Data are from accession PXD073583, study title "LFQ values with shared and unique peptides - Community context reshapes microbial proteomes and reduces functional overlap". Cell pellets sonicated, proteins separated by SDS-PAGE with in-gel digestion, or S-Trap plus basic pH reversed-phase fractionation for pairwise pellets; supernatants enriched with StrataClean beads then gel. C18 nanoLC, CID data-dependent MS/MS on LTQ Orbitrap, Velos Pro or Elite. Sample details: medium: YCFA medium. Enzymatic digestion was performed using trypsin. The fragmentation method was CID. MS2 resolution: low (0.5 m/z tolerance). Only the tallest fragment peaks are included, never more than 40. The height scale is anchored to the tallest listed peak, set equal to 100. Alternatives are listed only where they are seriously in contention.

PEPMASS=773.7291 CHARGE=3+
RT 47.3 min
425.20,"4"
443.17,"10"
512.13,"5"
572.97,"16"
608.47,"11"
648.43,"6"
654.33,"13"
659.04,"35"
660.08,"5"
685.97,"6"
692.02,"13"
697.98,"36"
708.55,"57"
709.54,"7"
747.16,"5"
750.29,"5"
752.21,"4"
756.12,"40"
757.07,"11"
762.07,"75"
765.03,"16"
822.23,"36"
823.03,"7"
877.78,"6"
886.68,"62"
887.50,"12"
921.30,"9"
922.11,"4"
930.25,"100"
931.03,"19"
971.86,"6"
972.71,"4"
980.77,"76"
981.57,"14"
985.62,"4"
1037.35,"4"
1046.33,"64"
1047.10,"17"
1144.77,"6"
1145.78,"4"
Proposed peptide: EVMTSENLVTAPAGTTLEEAKK (0.99)
Mods: none | Molecular formula: C98H167N25O37S | Error: -0.9 ppm | Matched intensity: 68% | Bond coverage: 10 of 21 | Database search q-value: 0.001 | Taxon: Butyrivibrio fibrisolvens | Order not shown by the fragments: E1-V2, P12-K22
Peaks accounted for:
443.17	b4-H2O
572.97	y11(2+)
608.47	y12(2+)
654.33	y19(3+)
659.04	y13(2+)
692.02	b14-H2O(2+) or y20-H2O(3+)
697.98	y20(3+)
708.55	y14(2+)
765.03	y15(2+)
822.23	y16(2+)
886.68	y17(2+)
921.30	y18-H2O(2+) or y18-NH3(2+)
930.25	y18(2+)
980.77	y19(2+)
1046.33	y20(2+)
1144.77	y11
1145.78	y11 13C